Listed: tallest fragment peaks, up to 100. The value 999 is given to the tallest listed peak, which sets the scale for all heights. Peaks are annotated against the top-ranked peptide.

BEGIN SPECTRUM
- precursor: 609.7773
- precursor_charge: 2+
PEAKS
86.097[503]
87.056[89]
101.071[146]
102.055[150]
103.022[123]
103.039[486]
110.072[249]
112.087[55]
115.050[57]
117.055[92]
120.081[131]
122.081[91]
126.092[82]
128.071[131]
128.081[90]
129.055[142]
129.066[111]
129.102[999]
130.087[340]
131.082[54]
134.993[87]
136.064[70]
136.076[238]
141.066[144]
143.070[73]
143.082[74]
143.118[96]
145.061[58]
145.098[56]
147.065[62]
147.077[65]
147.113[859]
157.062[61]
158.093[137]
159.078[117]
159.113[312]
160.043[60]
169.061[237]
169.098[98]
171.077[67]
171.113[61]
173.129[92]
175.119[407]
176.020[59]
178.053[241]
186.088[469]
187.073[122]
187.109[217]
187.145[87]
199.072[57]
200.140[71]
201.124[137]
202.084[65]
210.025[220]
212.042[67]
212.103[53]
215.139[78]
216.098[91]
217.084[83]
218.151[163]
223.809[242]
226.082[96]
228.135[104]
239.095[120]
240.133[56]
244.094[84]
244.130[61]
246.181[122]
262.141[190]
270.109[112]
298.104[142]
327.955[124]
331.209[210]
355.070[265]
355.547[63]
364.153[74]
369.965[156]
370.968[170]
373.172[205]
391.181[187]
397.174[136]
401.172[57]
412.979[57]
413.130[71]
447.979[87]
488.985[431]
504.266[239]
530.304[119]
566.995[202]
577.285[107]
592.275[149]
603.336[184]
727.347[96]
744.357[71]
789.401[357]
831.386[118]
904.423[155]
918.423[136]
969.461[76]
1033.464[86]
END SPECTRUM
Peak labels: [(147.11, "y1 +K"), (262.14, "y2 +D"), (391.18, "y3 +E"), (504.27, "y4 +I"), (603.34, "y5 +V"), (789.40, "y7 +GE"), (904.42, "y8 +D"), (1033.46, "y9 +E"), (186.09, "b2 +AN"), (129.10, "y1-H2O"), (130.09, "y1-NH3"), (244.13, "y2-H2O"), (373.17, "y3-H2O"), (169.06, "b2-NH3"), (298.10, "b3-NH3"), (413.13, "b4-NH3"), (158.09, "a2"), (86.10, "L/I immonium"), (87.06, "N immonium"), (102.06, "E immonium")]
Call: ANEDGEVIEDK - confident, 99%
Monoisotopic mass: 1217.5412 Da; Explained intensity: 36%; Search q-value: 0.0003; Organism: Saccharomyces cerevisiae

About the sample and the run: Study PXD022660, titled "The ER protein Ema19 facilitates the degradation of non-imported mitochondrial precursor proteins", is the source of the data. Organisms in this study: Chlamydomonas reinhardtii and Saccharomyces cerevisiae. Experimental condition: material: cell lysate; medium: full medium with 2% glucose; extract: GFP-Trap co-immunoprecipitation, on-bead tryptic digest. Digestion: trypsin. Acquisition was done on Q Exactive HF. The software merged each recognised isotope cluster into one peak at charge 1.